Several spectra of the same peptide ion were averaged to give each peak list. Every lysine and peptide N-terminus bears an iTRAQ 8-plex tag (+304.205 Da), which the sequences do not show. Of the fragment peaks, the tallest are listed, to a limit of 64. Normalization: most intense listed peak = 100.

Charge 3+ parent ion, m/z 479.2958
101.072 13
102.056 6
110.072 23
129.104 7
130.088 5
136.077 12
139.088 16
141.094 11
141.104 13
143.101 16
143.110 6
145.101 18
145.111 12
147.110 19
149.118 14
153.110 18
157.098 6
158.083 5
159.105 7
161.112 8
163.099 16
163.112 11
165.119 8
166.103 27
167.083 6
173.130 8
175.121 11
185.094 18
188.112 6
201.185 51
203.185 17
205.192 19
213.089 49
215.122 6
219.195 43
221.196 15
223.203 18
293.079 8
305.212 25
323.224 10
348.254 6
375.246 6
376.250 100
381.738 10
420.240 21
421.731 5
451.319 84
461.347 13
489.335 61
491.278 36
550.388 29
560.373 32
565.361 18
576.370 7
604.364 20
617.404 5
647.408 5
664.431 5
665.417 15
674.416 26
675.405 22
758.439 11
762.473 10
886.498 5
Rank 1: ALANPDVK (0.99)
Monoisotopic mass: 1434.8656 Da
Share of listed intensity explained: 35%
Bond coverage: 7 of 7
Stretches of unproven order: none
Labelled peaks:
| m/z | ion |
|---|---|
| 451.319 | y1 |
| 550.388 | y2 |
| 665.417 | y3 |
| 762.473 | y4 |
| 381.738 | y4^2+ |
| 376.250 | b1 |
| 489.335 | b2 |
| 560.373 | b3 |
| 674.416 | b4 |
| 886.498 | b6 |
| 647.408 | y3-H2O |
| 348.254 | a1 |
| 305.212 | intact tag |

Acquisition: Source organism: Escherichia coli. The fragmentation method was HCD.